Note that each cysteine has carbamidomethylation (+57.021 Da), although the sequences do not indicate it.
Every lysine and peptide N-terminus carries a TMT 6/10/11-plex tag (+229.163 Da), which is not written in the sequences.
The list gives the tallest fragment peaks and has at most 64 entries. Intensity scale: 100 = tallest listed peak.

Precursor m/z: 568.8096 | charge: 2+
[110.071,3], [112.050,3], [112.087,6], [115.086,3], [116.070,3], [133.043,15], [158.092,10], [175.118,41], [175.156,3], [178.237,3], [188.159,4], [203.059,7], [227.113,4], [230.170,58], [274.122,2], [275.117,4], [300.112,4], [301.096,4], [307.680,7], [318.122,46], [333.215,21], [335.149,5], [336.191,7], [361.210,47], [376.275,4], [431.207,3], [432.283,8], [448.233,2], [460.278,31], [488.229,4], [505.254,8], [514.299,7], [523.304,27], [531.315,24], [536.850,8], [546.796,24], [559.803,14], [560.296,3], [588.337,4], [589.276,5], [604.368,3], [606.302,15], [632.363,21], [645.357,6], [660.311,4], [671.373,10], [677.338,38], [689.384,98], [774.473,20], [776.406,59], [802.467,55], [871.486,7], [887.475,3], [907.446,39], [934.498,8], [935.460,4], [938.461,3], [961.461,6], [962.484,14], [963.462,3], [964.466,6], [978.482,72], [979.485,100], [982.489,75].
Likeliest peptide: MVATGICR (confident)
Elemental formula: C44[13C]4H86N13[15N]O13S2; Explained intensity: 59%; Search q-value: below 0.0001; Protein: alcohol dehydrogenase (ADH1C, A0ABI7ZWV5)
Peak identities: 112.087 is imm(R-17) | 133.043 is imm(C(cam)) | 158.092 is y1-17 | 175.118 is y1 | 230.170 is whole tag | 274.122 is int IC | 318.122 is y2-17 | 333.215 is a1 | 335.149 is y2 | 361.210 is b1 | 431.207 is y3-17 | 432.283 is a2 | 448.233 is y3 | 460.278 is b2 | 488.229 is y4-17 | 505.254 is y4 | 531.315 is b3 | 559.803 is precursor-18(2+) | 560.296 is precursor-17(2+) | 589.276 is y5-17 | 604.368 is a4 | 606.302 is y5 | 632.363 is b4 | 660.311 is y6-17 | 671.373 is b5-18 | 677.338 is y6 | 689.384 is b5 | 774.473 is a6 | 776.406 is y7 | 802.467 is b6

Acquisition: Material from Felis catus was analysed. Sample details: material: kidney cortex. The digesting enzyme was trypsin. Acquired on Orbitrap Fusion Lumos.